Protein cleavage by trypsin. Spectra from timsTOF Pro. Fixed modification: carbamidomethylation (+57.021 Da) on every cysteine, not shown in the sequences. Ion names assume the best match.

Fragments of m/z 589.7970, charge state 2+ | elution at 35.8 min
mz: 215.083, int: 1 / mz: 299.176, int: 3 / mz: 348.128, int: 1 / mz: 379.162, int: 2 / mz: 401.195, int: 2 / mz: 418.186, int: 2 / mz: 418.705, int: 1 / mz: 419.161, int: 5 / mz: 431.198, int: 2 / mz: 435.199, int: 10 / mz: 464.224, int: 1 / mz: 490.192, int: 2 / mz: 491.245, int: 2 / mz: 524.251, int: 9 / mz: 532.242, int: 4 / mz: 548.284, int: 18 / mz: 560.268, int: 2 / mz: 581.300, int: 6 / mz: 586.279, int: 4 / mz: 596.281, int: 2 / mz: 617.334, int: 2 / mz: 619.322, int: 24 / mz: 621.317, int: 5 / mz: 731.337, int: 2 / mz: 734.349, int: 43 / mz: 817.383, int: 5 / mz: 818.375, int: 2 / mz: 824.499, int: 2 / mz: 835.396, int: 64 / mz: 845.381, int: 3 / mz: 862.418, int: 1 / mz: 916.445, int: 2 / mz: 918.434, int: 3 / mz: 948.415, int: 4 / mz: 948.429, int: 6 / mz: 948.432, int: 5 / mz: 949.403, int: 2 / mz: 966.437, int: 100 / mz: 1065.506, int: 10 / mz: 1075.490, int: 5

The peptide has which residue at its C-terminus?
That is arginine (R).

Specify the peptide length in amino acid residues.
Residue count: 10.

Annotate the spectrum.
435.199 = y3 +MER, 548.284 = y4 +L, 619.322 = y5 +A, 734.349 = y6 +D, 835.396 = y7 +T, 966.437 = y8 +M, 1065.506 = y9 +V, 560.268 = b5, 817.383 = y7-H2O, 818.375 = y7-NH3, 948.429 = y8-H2O, 949.403 = y8-NH3, 524.251 = y9-H2O²⁺, 419.161 = int(MTDA), 431.198 = int(DALM)

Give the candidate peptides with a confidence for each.
- LVMTDALMER - secure, 99%

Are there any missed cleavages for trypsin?
No, none.